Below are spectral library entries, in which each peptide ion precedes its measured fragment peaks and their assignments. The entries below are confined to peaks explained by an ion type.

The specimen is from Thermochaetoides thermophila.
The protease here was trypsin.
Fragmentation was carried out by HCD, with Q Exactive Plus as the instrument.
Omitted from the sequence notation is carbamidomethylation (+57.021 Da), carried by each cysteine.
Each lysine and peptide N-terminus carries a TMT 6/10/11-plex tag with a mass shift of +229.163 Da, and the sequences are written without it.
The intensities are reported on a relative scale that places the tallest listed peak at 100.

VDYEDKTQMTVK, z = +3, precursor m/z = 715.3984
  230.170	81 whole tag
  301.243	19 a1
  329.237	20 b1
  376.275	51 y1
  444.264	58 b2
  475.341	14 y2
  576.392	26 y3
  604.831	18 b6++
  607.328	7 b3
  647.400	100 y7++
  655.355	10 b7++
  704.915	22 y8++
  707.430	30 y4
  709.397	31 p-H2O+++
  710.382	10 b8-H2O++
  719.384	39 b8++
  736.371	13 b4
  769.433	11 y9++
  784.905	23 b9++
  826.420	7 b10-H2O++
  826.920	11 b10-NH3++
  835.494	7 y5
  850.967	68 y10++
  851.395	70 b5
  884.962	23 b11++
  908.480	40 y11++
  936.540	17 y6
Certainty: 99%